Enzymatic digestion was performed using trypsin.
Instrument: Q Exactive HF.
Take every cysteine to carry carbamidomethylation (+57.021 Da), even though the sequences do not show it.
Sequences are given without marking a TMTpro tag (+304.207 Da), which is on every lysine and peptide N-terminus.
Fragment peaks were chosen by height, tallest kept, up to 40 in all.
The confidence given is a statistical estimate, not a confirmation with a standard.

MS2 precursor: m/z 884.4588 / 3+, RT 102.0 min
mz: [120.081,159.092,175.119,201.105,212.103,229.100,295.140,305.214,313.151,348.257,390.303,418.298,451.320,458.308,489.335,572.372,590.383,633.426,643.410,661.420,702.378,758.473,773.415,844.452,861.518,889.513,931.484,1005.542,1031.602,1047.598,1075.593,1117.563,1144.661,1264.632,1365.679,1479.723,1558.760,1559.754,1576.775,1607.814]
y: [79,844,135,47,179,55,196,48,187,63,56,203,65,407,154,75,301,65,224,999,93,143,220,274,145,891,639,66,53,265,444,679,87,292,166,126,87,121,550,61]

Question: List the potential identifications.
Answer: IATAPMWPNTFWSAAEDGLIR
ID confidence: 99%

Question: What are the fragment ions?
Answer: 120.081: imm(F) | 159.092: imm(W) | 175.119: y1 | 201.105: int. PM-CO | 212.103: int. PN | 229.100: int. PM | 295.140: int. PNT-H2O | 305.214: cleaved tag | 313.151: int. PNT | 390.303: a1 | 418.298: b1 | 458.308: y4 | 489.335: b2 | 572.372: b3-H2O | 590.383: b3 | 633.426: a4 | 643.410: b4-H2O | 661.420: b4 | 702.378: y6 | 758.473: b5 | 773.415: y7 | 844.452: y8 | 861.518: a6 | 889.513: b6 | 931.484: y9 | 1047.598: a7 | 1075.593: b7 | 1117.563: y10 | 1264.632: y11 | 1365.679: y12 | 1479.723: y13 | 1558.760: y14-H2O | 1559.754: y14-NH3 | 1576.775: y14

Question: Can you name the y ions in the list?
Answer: y1, y4, y6, y7, y8, y9, y10, y11, y12, y13 and y14.

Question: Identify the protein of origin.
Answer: WD and tetratricopeptide repeats protein 1 (Wdtc1, A6ISW4), residues 140 to 160.

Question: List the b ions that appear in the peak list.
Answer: b1, b2, b3, b4, b5, b6 and b7.